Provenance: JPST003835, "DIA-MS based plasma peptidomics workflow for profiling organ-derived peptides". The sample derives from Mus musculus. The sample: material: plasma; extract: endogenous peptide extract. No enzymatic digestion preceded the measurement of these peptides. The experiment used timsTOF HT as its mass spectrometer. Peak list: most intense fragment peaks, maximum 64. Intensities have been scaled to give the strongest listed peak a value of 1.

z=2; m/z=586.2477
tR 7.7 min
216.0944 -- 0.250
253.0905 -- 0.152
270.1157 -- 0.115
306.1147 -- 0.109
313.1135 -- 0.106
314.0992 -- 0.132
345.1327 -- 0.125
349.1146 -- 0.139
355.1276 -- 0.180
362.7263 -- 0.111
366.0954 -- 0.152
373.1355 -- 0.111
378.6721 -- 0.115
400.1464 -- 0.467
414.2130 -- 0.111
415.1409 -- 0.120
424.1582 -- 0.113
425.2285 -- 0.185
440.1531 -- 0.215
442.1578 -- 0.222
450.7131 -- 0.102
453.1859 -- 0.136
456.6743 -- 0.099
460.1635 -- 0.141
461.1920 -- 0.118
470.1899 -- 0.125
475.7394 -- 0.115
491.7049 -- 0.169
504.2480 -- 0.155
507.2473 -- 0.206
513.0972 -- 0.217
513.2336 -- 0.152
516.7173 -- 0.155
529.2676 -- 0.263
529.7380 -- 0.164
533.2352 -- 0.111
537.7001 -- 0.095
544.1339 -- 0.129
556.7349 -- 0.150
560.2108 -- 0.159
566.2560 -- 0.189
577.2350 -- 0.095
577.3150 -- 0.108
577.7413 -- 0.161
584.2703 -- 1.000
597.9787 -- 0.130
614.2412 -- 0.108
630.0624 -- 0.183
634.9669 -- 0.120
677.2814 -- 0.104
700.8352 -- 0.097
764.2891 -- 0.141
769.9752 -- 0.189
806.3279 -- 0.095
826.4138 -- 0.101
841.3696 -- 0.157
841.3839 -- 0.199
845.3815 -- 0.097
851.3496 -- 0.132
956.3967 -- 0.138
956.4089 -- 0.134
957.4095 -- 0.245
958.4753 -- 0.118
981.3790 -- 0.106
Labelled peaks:
  216.0944 b(2)
  253.0905 y(2)-H2O
  313.1135 b(3)-H2O
  314.0992 b(3)-NH3
  355.1276 int(DEQ-H2O)
  373.1355 int(DEQ)
  400.1464 y(3)
  442.1578 b(4)-H2O
  460.1635 b(4)
  470.1899 y(8)-NH3²⁺
  513.2336 y(4)
  566.2560 y(5)-H2O
  577.2350 precursor-H2O²⁺
  577.7413 precursor-NH3²⁺
  584.2703 y(5)
  841.3696 y(7)
  956.3967 y(8)
First choice: NTDEQALEDH
Confidence: 99%
PTMs: none
Molecular formula: C46H70N14O22
Calculated monoisotopic mass: 1170.4789 Da
Share of listed intensity explained: 37%
Bond coverage: 6 of 9
Protein: RNA-binding protein 3 (Rbm3, O89086)
Observed mass: 1170.481 Da
Stretches of unproven order: N1-T2, E8-H10